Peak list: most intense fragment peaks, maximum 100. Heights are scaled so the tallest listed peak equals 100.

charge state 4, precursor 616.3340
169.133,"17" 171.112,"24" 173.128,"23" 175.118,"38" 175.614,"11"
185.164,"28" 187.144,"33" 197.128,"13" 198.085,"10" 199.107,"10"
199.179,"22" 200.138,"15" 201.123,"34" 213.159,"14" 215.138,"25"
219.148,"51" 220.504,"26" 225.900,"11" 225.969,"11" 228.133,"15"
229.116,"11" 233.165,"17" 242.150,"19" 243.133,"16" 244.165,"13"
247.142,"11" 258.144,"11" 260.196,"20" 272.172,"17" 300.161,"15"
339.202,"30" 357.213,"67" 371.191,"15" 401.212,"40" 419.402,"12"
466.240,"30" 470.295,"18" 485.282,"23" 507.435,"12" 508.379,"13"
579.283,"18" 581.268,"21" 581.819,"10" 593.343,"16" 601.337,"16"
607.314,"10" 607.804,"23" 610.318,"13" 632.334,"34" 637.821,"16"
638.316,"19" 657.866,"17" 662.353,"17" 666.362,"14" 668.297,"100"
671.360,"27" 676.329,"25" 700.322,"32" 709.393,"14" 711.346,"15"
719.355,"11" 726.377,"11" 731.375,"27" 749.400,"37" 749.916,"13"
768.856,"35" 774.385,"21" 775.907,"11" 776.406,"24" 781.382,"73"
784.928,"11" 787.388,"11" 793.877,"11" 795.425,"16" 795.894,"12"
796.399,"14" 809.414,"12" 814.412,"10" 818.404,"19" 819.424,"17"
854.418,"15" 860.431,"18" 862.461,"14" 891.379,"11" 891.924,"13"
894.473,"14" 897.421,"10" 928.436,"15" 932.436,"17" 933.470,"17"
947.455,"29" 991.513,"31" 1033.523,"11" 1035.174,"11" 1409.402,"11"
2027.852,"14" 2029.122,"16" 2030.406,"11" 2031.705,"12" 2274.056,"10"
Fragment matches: [(175.118, "y1"), (185.164, "a2"), (213.159, "b2"), (228.133, "internal VGA"), (242.150, "internal GAI"), (258.144, "internal GIS"), (339.202, "internal VKE-H2O"), (357.213, "internal VKE"), (466.240, "y3"), (470.295, "b4"), (581.268, "y4"), (662.353, "b12-H2O²⁺"), (666.362, "b19³⁺"), (668.297, "y5"), (671.360, "b12²⁺"), (781.382, "y6"), (784.928, "b15²⁺"), (894.473, "y7")]
Candidate peptides:
1. LVKEKEEVEGISVGAILSDYQR, probability 0.99
Mods: none | Elemental formula: C108H180N28O37 | Calculated mass: 2461.3064 Da | Error: +0.2 ppm | Bond coverage: 9 of 21 | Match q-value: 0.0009 | Species: Homo sapiens | Residues whose order the peaks leave open: L1-V2, K3-E4, K5-S12, V13-A15, Y20-Q21

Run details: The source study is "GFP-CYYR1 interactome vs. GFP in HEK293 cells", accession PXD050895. The biological source of the sample is Homo sapiens. Proteolytic enzyme: trypsin. Spectra from Q Exactive HF-X, fragmentation method HCD.